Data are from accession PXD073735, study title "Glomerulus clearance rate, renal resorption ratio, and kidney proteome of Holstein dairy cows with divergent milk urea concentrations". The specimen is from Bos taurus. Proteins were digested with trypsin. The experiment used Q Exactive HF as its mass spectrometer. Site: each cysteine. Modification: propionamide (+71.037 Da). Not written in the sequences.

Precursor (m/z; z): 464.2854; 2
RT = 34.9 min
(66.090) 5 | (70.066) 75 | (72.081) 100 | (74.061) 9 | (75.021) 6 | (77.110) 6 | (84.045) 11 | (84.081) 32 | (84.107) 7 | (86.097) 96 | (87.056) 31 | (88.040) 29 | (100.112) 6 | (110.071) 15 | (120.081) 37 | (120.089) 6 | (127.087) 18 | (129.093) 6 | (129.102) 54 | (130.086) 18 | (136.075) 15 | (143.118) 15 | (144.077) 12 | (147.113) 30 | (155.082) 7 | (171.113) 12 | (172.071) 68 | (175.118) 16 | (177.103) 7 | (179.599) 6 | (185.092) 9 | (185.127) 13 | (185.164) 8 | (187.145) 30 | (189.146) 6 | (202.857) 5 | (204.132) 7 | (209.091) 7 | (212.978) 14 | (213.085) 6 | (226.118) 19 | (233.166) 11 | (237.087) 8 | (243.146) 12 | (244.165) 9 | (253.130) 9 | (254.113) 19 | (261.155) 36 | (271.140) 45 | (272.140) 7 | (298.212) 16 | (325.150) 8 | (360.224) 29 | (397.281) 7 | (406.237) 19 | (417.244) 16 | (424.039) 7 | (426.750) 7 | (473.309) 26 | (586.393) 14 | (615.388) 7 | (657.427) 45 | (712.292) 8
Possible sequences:
* NGVALIVNK: about even
* NGVAIIVNK: about even
Leucine and isoleucine cannot be told apart here.
Peak identities (first sequence): 72.081 -> immonium V; 86.097 -> immonium L/I; 172.071 -> b2; 129.102 -> y1-H2O; 657.427 -> y6; 271.140 -> b3; 261.155 -> y2; 84.081 -> immonium K-NH3; 87.056 -> a1; 147.113 -> y1; 360.224 -> y3; 473.309 -> y4; 254.113 -> b3-NH3; 130.086 -> y1-NH3; 298.212 -> int(ALI); 143.118 -> int(VA-CO); 586.393 -> y5; 185.127 -> int(AL); 144.077 -> a2; 243.146 -> a3; 171.113 -> int(VA); 253.130 -> b3-H2O; 325.150 -> b4-NH3; 397.281 -> int(VALI)